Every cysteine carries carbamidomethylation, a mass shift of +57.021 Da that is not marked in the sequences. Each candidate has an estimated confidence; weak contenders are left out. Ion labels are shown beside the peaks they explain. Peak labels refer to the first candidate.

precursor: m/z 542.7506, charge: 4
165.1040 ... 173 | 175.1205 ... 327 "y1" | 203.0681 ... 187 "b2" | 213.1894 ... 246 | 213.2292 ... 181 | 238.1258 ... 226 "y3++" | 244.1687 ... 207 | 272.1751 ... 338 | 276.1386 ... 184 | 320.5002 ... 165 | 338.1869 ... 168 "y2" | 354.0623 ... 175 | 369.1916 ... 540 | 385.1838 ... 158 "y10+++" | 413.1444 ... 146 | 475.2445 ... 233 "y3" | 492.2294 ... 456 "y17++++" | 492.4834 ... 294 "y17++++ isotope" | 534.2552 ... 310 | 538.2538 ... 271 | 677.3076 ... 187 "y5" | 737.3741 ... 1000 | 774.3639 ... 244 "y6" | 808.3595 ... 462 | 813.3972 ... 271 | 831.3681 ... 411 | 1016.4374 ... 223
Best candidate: SDHRPAMGYHGQGPSDHYR
Posterior probability: 90%
Calculated mass: 2166.9402 Da
Error: +15.2 ppm
Backbone bonds with an ion: 7 of 18
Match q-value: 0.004
Protein match: Chromodomain-helicase-DNA-binding protein 2 (CHD2, O14647)
Location: 1745-1763
Species: Homo sapiens
Observed mass: 2166.973 Da
Cleavage: one end was not made by the enzyme
Residues whose order the peaks leave open: S1-D2, H3-Y9, H10-G13, S15-D16

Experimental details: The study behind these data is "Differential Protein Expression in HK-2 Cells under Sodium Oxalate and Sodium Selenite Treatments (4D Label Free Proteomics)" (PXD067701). The sample originates from Homo sapiens. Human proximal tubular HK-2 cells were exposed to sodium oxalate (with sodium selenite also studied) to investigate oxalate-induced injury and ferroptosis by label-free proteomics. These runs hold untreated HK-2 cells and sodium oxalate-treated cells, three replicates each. Sample details: strain: HK-2; material: cells. Digestion: trypsin. The instrument in this experiment was Q Exactive; ions were fragmented by HCD.